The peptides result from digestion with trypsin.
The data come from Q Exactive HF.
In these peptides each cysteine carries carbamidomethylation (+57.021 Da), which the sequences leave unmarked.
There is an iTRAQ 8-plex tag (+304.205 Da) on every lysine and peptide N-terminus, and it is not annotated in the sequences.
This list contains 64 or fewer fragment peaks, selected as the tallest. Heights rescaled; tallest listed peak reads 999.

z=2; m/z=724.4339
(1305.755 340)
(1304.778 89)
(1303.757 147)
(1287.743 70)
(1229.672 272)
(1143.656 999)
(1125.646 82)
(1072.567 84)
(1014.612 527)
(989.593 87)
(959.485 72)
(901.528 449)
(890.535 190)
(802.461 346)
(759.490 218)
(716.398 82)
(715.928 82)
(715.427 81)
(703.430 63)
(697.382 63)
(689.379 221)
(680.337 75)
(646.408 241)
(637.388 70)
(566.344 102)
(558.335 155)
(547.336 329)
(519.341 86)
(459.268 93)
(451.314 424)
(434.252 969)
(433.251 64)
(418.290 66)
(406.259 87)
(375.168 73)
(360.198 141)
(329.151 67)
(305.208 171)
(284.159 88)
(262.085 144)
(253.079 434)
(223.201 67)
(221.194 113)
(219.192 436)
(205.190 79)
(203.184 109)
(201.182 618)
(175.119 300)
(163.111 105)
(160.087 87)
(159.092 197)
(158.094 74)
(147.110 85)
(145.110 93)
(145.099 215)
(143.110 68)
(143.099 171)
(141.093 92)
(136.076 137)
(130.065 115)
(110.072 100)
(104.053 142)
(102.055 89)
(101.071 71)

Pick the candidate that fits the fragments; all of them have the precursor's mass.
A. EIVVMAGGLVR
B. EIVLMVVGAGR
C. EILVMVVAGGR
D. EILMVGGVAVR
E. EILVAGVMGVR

Candidate B.

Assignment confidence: 99%
What each peak is: y_1 at 175.119, y_4 at 360.198, y_5 at 459.268, y_6 at 558.335, y_7 at 689.379, y_8 at 802.461, y_9 at 901.528, y_10 at 1014.612, b_1 at 434.252, b_2 at 547.336, b_3 at 646.408, b_4 at 759.490, b_5 at 890.535, b_6 at 989.593, y_1-NH3 at 158.094, a_1 at 406.259, a_2 at 519.341, precursor-H2O++ at 715.427, precursor-NH3++ at 715.928, E immonium at 102.055, M immonium at 104.053